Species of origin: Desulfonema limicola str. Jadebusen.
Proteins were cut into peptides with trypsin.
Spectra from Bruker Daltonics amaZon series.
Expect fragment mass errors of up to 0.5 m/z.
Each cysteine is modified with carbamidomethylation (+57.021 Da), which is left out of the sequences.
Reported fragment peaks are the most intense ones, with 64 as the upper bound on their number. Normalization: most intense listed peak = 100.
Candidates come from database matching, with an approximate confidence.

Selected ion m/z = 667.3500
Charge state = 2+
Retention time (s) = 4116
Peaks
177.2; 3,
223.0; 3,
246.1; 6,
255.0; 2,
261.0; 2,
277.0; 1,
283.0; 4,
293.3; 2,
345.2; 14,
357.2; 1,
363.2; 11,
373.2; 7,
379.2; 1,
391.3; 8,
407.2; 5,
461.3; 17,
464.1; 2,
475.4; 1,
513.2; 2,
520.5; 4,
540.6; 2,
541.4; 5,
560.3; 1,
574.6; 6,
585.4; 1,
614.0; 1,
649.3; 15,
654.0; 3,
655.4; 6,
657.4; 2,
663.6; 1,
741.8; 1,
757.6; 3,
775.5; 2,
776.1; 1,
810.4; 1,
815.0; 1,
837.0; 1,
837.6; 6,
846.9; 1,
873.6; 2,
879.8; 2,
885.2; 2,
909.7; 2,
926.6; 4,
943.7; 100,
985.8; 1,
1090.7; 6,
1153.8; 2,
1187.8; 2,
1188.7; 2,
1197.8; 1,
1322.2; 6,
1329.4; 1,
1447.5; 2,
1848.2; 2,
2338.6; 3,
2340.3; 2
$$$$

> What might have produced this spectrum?
EGGFPANSISQVK [secure]

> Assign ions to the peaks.
y2 +VK 246.1
y4 +SQ 461.3
y7 +NSI 775.5
y9 +PA 943.7
y10 +F 1090.7
b4 391.3
y7-H2O 757.6
y9-NH3 926.6
b4-H2O 373.2
b6-H2O 541.4
b7-H2O 655.4
a4 363.2

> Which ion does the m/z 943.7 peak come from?
The ion at m/z 943.7 is y9, corresponding to the last 9 residues (PANSISQVK), charge 1+.